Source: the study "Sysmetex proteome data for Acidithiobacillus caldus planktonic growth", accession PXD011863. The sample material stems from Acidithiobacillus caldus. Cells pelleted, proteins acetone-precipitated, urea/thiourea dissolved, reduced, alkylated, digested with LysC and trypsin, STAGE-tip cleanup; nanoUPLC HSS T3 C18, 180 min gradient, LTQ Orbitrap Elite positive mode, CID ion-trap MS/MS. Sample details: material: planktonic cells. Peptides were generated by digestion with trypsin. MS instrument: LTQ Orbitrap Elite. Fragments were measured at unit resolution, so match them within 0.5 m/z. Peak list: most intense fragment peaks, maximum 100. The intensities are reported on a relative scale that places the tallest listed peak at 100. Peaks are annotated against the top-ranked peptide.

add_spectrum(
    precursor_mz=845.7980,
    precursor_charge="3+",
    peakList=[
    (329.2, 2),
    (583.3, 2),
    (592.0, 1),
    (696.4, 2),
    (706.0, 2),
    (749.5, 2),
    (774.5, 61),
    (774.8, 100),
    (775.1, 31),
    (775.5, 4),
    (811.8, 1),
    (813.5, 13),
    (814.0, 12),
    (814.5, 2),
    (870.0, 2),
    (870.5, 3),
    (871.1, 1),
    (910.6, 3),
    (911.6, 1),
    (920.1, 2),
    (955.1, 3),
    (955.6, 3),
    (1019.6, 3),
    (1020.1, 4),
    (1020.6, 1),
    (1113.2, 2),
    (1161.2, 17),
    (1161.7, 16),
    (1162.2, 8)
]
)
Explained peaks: 706.0 [y13++], 813.5 [y16++], 955.1 [y19++], 1019.6 [y20++], 1161.2 [y22++], 774.8 [y22+++], 910.6 [b8], 911.6 [b8 13C]
Rank 1: ITPWEAVLGASVEVPTLDGPVRTK
Certainty: 90%
Formula: C115H187N29O35
Mass error: -0.9 ppm
Explained intensity: 47%
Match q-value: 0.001
Protein match: Cytochrome C biogenesis protein (BAE27_14850, A0A1E7YIX7)
Precursor neutral mass: 2534.372 Da
Residues whose order the peaks leave open: I1-T2, P3-W4, A6-L8, G9-S11, V12-K24